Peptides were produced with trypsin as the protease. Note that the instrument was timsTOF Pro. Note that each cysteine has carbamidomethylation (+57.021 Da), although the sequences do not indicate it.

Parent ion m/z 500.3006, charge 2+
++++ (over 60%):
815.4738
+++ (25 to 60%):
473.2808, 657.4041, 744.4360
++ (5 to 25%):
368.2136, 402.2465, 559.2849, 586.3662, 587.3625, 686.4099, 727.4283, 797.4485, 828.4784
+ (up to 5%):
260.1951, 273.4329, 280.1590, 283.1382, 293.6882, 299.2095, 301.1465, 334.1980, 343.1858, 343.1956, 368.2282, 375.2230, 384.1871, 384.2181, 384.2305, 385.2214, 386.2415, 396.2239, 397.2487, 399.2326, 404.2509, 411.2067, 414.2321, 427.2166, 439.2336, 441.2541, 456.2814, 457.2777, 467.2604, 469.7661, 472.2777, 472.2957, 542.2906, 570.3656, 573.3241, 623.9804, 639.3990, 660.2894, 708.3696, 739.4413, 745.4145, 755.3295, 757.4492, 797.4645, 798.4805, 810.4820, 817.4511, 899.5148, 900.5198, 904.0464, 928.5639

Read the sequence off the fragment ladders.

The precursor at m/z 500.3006, charge 2+, has a neutral mass of 998.587 Da.

Start at 19.018 (water plus a proton) and follow the y series from the C-terminus:
y? 402.2465: +383.2287 = a stretch of undetermined residues
y? 473.2808: +71.0343 = A
y? 586.3662: +113.0854 = L/I
y? 657.4041: +71.0379 = A
y? 744.4360: +87.0319 = S
y? 815.4738: +71.0378 = A
y? 928.5639: +113.0901 = L/I
MH+ exceeds the last y ion by 71.03, corresponding to A

With a proton (1.007) as the starting point, the b ladder from the N-terminus reads:
b? 343.1956: +342.1883 = a gap (could be R + W, in either order)
b? 414.2321: +71.0365 = A

From these steps alone: ALASALA(383.2287 Da). Leu and Ile weigh the same, so both are written L.

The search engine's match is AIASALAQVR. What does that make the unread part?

QVR weighs 383.228, for the gap of 383.2287.
Its calculated mass is 998.587 Da, and the precursor gives 998.587.

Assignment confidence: high
Annotation: 293.6882 [y5 2+], 343.1956 [b4], 385.2214 [y3-NH3], 386.2415 [a5], 396.2239 [b5-H2O], 399.2326 [y8-H2O 2+], 402.2465 [y3], 414.2321 [b5], 473.2808 [y4], 586.3662 [y5], 657.4041 [y6], 744.4360 [y7], 797.4645 [y8-H2O], 815.4738 [y8], 928.5639 [y9]
Likely also present: VAAALTPDLK, charge 2, m/z 499.80; its peaks: 260.1951 [y2], 375.2230 [y3], 472.2777 [y4], 573.3241 [y5], 686.4099 [y6], 757.4492 [y7], 828.4784 [y8], 899.5148 [y9]